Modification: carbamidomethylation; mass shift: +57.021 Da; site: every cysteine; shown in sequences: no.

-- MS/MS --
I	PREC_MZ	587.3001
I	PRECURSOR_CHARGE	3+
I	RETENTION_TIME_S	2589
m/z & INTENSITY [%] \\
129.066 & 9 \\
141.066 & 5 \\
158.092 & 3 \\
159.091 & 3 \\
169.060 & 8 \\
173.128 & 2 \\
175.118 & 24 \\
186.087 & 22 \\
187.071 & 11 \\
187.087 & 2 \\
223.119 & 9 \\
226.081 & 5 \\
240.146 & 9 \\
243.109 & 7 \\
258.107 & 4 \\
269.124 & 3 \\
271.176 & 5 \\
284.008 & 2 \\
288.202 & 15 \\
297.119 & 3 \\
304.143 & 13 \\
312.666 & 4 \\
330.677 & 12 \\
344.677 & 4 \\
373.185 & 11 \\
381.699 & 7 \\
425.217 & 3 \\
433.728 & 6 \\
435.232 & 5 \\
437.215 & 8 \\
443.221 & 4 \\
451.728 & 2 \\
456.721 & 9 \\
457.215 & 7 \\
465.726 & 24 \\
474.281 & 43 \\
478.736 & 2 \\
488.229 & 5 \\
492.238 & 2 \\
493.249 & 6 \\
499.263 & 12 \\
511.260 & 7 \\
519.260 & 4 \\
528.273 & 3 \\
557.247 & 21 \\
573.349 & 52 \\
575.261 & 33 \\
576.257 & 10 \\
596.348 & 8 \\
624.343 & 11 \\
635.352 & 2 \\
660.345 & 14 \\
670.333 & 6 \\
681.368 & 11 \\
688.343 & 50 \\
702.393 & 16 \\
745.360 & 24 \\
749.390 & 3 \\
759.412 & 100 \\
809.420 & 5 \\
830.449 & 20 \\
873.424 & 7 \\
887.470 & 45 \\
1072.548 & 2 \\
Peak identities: y1 at 175.118, y2 at 288.202, y3 at 474.281, y4 at 573.349, y5 at 702.393, y6 at 759.412, y7 at 830.449, y8 at 887.470, y10 at 1072.548, b2 at 304.143, b4 at 488.229, b5 at 575.261, b6 at 688.343, b6²⁺ at 344.677, b7 at 745.360, b7²⁺ at 373.185, b8 at 873.424, b8²⁺ at 437.215, b9²⁺ at 465.726, y1-NH3 at 158.092, y2-NH3 at 271.176, y8-H2O²⁺ at 435.232, y9-H2O²⁺ at 499.263, b2-CH4SO at 240.146, b5-CH4SO at 511.260, b5-H2O at 557.247, b6-CH4SO at 624.343, b6-H2O at 670.333, b7-CH4SO at 681.368, b8-CH4SO at 809.420, b9-H2O²⁺ at 456.721, b9-NH3²⁺ at 457.215, b10-H2O²⁺ at 492.238, a6 at 660.345, int. GA at 129.066, int. GE-H2O at 169.060, int. GQ at 186.087, int. GE at 187.071, int. GQG at 243.109, int. AGE at 258.107, imm. W at 159.091
Assignment: M[Oxidation]RPSSLGQGAGEVWLR (almost certain)
Chemical formula: C75H122N24O23S
Mass error: -2.9 ppm
Intensity explained: 86%
Backbone bonds with an ion: 13 of 15

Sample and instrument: Sample source (organism): Homo sapiens. The spectra were recorded with HCD fragmentation.